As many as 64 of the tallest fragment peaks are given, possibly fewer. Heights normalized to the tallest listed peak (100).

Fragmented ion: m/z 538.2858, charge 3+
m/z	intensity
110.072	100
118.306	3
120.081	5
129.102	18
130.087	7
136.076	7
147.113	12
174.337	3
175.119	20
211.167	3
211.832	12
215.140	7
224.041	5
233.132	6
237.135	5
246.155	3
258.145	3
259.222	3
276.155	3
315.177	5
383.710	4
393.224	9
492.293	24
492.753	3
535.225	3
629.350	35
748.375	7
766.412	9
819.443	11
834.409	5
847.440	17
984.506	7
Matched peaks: 110.07 is Imm-H, 120.08 is Imm-F, 136.08 is Imm-Y, 175.12 is y1, 237.14 is internal-VH, 258.15 is internal-GTV, 315.18 is y5^2, 383.71 is y6^2, 393.22 is y3, 492.29 is y4, 492.75 is b10^2, 629.35 is y5, 748.38 is b8, 766.41 is y6, 819.44 is a9, 847.44 is b9, 984.51 is b10
Ranked matches:
  RGVGGYGTVHHVAFR (confidence 90%)
Formula: C72H109N25O18 | Precursor mass error: -1.7 ppm | Explained intensity: 74% | Cleavages seen: 6 of 14 | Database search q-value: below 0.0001 | Protein: Putative ring-cleaving dioxygenase MhqE (mhqE, O34543) | Position in protein: 205-219 | Neutral mass: 1611.836 Da

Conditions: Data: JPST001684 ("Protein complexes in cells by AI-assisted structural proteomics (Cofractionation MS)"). The material is from Bacillus subtilis subsp. subtilis str. 168. Conditions of this sample: strain: 168. Peptides were produced with trypsin as the protease. Note that the instrument was Q Exactive.